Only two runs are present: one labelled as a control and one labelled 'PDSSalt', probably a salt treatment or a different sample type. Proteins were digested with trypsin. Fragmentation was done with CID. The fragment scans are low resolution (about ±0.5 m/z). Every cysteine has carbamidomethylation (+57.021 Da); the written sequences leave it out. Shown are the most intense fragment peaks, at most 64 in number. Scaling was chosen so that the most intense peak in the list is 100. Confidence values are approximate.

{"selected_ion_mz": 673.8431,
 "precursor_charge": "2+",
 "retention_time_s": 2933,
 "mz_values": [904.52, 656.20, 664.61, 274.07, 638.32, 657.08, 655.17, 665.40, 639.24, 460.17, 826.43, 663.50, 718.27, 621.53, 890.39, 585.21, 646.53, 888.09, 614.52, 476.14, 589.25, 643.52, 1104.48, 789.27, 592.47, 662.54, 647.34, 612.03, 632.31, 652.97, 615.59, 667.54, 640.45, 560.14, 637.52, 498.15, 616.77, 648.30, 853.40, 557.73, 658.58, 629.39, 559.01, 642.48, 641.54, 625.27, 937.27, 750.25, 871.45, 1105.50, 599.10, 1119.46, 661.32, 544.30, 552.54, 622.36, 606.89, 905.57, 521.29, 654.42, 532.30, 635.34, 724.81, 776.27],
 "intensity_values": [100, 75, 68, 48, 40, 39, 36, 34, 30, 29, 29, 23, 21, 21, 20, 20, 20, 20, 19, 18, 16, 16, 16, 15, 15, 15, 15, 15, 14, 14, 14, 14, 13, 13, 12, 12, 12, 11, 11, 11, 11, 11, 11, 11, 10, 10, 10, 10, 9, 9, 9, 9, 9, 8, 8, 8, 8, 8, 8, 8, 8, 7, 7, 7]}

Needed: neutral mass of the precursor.
1345.672 Da, found by subtracting 1.00728 from the m/z and multiplying the difference by 2.

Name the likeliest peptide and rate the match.
IETLTAELGDER, probability 99%

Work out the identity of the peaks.
476.14: y4; 589.25: y5; 629.39: b6; 664.61: parent-H2O++; 718.27: y6; 789.27: y7; 853.40: b8-H2O; 871.45: b8; 890.39: y8; 1104.48: y10; 1105.50: y10 isotope

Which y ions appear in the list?
y4, y5, y6, y7, y8 and y10.